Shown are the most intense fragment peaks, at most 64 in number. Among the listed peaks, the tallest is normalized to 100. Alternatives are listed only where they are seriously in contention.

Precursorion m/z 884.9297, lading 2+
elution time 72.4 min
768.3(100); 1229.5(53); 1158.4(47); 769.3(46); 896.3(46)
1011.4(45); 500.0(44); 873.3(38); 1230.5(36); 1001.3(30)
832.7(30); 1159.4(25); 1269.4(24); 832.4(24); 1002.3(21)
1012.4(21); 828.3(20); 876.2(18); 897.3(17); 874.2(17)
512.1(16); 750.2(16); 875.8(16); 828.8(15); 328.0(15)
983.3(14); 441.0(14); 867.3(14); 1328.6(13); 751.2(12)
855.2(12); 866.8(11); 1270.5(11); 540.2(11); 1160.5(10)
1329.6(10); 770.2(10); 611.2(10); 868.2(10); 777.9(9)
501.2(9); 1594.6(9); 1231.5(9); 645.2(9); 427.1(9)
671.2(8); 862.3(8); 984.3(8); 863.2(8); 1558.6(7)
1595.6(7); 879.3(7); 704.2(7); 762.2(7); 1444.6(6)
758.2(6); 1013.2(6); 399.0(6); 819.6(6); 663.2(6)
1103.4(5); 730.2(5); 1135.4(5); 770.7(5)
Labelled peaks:
y4 500.0
y6 +GN 671.2
y7 +P 768.3
y8 +Q 896.3
y9 +D 1011.4
y10 +F 1158.4
y11 +A 1229.5
y12 +V 1328.6
y14 +DD 1558.6
y15^2+ +P 828.3
b4 441.0
b5 +V 540.2
b6 +A 611.2
b7 +F 758.2
b8 +D 873.3
b9 +Q 1001.3
b12 +PGN 1269.4
b15 +PLD 1594.6
y7-H2O 750.2
y8-NH3 879.3
y14-H2O^2+ 770.7
b8-H2O 855.2
b9-H2O 983.3
a5 512.1
a7 730.2
prec-H2O^2+ 875.8
y4 M+1 501.2
y7 M+1 769.3
b8 M+1 874.2
y8 M+1 897.3
b9 M+1 1002.3
y9 M+1 1012.4
y10 M+1 1159.4
y11 M+1 1230.5
b12 M+1 1270.5
y12 M+1 1329.6
b15 M+1 1595.6
Ranked matches:
1) LPDDVAFDQPGNPLDR	0.99
Modified residues: none
Bonds covered: 11 of 15
Neutral mass: 1767.845 Da
Order taken from the database: G11-N12, P13-D15

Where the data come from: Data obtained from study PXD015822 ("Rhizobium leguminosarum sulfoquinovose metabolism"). Species: Rhizobium cf. leguminosarum. Whole-cell lysates in SDS buffer, acetone precipitation, urea/thiourea resuspension, TCEP reduction, chloroacetamide alkylation, overnight trypsin digestion, C18 StageTip cleanup; label-free DDA on LTQ Orbitrap Elite. Digestion was done with trypsin. The instrument in this experiment was LTQ Orbitrap Elite; ions were fragmented by CID. Expect fragment mass errors of up to 0.5 m/z.